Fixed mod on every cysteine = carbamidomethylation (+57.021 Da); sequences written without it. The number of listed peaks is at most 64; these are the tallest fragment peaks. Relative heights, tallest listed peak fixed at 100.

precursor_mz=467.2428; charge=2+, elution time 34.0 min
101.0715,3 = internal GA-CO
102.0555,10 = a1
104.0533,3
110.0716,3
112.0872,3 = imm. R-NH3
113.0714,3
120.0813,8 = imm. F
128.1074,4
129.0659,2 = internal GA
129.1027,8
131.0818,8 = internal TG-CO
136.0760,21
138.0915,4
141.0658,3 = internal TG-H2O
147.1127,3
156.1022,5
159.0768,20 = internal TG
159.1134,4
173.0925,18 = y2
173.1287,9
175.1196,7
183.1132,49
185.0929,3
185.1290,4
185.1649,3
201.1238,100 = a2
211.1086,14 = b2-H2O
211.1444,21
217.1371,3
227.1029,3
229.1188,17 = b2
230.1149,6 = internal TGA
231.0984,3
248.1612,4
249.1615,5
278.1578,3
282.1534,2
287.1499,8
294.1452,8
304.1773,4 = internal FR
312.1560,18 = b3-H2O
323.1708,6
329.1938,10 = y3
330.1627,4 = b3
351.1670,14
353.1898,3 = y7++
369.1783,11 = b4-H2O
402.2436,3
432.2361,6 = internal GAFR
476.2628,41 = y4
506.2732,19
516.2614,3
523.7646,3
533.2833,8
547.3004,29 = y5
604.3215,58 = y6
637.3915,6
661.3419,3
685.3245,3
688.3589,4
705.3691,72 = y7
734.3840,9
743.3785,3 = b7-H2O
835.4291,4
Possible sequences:
1. EVTGAFRPG (99%)
Precursor mass error: -0.6 ppm | Backbone bonds with an ion: 6 of 8 | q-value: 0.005 | Protein: ABC transporter domain-containing protein (AXG93_673s1320, A0A176WKS9) | Observed mass: 932.471 Da

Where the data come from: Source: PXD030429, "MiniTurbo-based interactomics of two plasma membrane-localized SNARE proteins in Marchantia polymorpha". In terms of species, the sample is from Marchantia polymorpha. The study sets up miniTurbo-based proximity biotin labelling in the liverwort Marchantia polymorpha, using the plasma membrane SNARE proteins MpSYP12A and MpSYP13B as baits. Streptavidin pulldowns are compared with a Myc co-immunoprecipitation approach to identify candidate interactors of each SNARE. Peptides were produced with trypsin as the protease. The fragmentation method was HCD, and the measurements were made on Q Exactive.